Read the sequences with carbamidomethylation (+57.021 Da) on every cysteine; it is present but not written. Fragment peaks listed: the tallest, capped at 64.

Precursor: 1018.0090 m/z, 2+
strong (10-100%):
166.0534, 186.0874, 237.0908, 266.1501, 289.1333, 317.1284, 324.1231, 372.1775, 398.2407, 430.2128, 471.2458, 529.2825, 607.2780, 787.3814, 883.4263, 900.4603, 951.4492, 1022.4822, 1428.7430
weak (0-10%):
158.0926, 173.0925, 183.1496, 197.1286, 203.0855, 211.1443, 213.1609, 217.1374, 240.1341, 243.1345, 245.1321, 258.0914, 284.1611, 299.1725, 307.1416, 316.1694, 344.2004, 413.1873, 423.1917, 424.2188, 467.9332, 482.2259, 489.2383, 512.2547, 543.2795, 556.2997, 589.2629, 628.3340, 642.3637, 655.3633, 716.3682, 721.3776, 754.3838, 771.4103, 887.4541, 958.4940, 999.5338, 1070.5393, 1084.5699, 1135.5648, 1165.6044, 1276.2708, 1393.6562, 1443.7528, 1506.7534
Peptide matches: {"NAMIVIEELAKTDPSVSAM[+15.9949]": "99%"}
PTMs: oxidation on M19
Calculated mass: 2034.0013 Da
Precursor mass error: +1.0 ppm
Protein: Short/branched chain specific acyl-CoA dehydrogenase, mitochondrial (acdh-1, H2KZG6)
Location: 111-129
Organism: Caenorhabditis elegans
Termini: one end was not made by the enzyme
Order taken from the database: N1-A2, K11-D13, P14-S15
What each peak is: 166.05 is y1+, 237.09 is y2+, 324.12 is y3+, 423.19 is y4+, 607.28 is y6+, 951.45 is y9+, 1022.48 is y10+, 1135.56 is y11+, 1393.66 is y13+, 1506.75 is y14+, 186.09 is b2+, 317.13 is b3+, 430.21 is b4+, 529.28 is b5+, 642.36 is b6+, 771.41 is b7+, 900.46 is b8+, 1084.57 is b10+, 1428.74 is b13+, 173.09 is y2-CH4SO+, 543.28 is y6-CH4SO+, 589.26 is y6-H2O+, 887.45 is y9-CH4SO+, 413.19 is b4-NH3+, 512.25 is b5-NH3+, 754.38 is b7-NH3+, 883.43 is b8-NH3+, 158.09 is a2+, 289.13 is a3+, 203.09 is int(AM), 213.16 is int(IV), 217.14 is int(MI-CO), 243.13 is int(IE), 245.13 is int(MI), 266.15 is int(PSV-H2O), 284.16 is int(PSV), 316.17 is int(AMI), 344.20 is int(MIV), 372.18 is int(IEE), 471.25 is int(VIEE)

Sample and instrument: The specimen is from Caenorhabditis elegans. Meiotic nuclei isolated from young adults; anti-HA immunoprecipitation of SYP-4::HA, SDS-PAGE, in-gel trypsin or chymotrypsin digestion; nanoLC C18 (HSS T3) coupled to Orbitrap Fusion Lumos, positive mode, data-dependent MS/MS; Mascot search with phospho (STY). Sample details: strain: syp-4::ha(ie29); gfp::cosa-1(meIs8); genotype: HA-tagged SYP-4, GFP-tagged COSA-1; material: meiotic nuclei from germline; time: young adult (48 hours after L1); medium: peptone-enriched nematode growth medium with E. coli OP50; treatment: bait: anti-HA antibody (SYP-4::HA); extract: anti-HA immunoprecipitation, in-gel digestion. The peptides result from digestion with chymotrypsin.